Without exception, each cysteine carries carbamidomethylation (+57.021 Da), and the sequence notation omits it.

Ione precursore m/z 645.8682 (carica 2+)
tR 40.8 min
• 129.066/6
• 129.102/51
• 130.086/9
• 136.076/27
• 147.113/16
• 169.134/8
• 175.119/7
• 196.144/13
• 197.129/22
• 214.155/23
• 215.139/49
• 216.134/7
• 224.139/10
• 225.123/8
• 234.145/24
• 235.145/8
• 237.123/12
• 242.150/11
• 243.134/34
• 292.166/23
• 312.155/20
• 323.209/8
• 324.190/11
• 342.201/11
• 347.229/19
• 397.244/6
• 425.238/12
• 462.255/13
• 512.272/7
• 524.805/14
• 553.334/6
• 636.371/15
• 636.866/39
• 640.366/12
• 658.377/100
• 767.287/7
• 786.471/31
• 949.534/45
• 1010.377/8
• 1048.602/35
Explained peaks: 658.377 = y6, 129.102 = y1-H2O, 215.139 = a2, 949.534 = y8, 636.866 = prec-H2O(2+), 1048.602 = y9, 243.134 = b2, 786.471 = y7, 136.076 = immonium Y, 234.145 = y2, 292.166 = internal YK, 197.129 = internal PV, 312.155 = internal PVD, 347.229 = y3, 147.113 = y1, 524.805 = y9(2+), 462.255 = y4, 640.366 = y6-H2O, 425.238 = internal PVDL, 342.201 = b3, 324.190 = b3-H2O, 130.086 = y1-NH3, 169.134 = internal PV-CO, 225.123 = b2-H2O, 512.272 = internal PVDLS, 216.134 = y2-H2O
Rank 1: Q[Deamidated]IVYKPVDLSK
Estimated probability: 0.98
Other contenders: none close
Calculated monoisotopic mass: 1289.7231 Da; Mass error: -1.0 ppm; Organism: Homo sapiens; Precursor neutral mass: 1289.722 Da; Stretches of unproven order: Q1-I2, P6-V7

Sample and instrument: The origin of the sample is Homo sapiens. Peptide fragmentation: HCD.